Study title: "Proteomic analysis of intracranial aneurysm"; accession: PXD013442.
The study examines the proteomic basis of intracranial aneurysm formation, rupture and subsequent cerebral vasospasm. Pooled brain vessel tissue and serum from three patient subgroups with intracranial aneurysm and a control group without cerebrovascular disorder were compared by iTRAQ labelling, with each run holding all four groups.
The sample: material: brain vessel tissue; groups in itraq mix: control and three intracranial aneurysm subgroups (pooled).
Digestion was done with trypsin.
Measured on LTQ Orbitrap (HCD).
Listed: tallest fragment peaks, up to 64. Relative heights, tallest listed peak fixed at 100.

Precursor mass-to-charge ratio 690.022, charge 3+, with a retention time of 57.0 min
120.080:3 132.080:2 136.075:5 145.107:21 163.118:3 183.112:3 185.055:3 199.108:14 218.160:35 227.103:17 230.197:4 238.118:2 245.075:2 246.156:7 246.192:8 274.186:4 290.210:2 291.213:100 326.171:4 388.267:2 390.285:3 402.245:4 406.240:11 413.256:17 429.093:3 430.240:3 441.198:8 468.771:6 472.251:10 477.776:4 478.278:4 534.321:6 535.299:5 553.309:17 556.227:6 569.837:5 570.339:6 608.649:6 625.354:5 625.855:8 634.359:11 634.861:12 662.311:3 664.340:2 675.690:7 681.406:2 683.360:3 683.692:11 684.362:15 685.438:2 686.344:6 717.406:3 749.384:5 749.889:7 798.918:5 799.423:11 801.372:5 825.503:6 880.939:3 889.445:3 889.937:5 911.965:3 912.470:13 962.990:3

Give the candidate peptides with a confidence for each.
[+144.1021]-TPEVDDEALEK[+144.1021]FDK[+144.1021] - 0.90

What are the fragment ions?
120.080 (imm(F)), 145.107 (intact tag), 199.108 (PE-CO internal), 218.160 (a(1)), 227.103 (PE internal), 245.075 (DE internal), 246.156 (b(1)), 274.186 (y(1)-NH3), 291.213 (y(1)), 326.171 (PEV internal), 402.245 (EK[+144.1021] internal), 406.240 (y(2)), 413.256 (y(4)²⁺), 441.198 (PEVD internal), 468.771 (y(5)-H2O²⁺), 472.251 (b(3)), 477.776 (y(5)²⁺), 478.278 (y(5)²⁺ isotope), 534.321 (y(6)²⁺), 535.299 (y(3)-H2O), 553.309 (y(3)), 556.227 (PEVDD internal), 569.837 (y(7)²⁺), 570.339 (y(7)²⁺ isotope), 625.354 (y(8)-H2O²⁺), 634.359 (y(8)²⁺), 634.861 (y(8)²⁺ isotope), 664.340 (EK[+144.1021]FD internal), 683.360 (y(9)-NH3²⁺), 686.344 (b(5)), 749.384 (y(10)²⁺), 749.889 (y(10)²⁺ isotope), 798.918 (y(11)²⁺), 801.372 (b(6)), 825.503 (y(4)), 889.445 (b(13)²⁺), 911.965 (y(13)²⁺)

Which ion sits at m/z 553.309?
The ion y(3) gives the peak at m/z 553.309; it corresponds to the last 3 residues (FDK), charge 1+.

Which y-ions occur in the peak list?
y1, y2, y3, y4, y5, y6, y7, y8, y10, y11 and y13.

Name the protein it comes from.
Beta-lactoglobulin (LGB, P02754, Bos taurus), residues 141 to 154.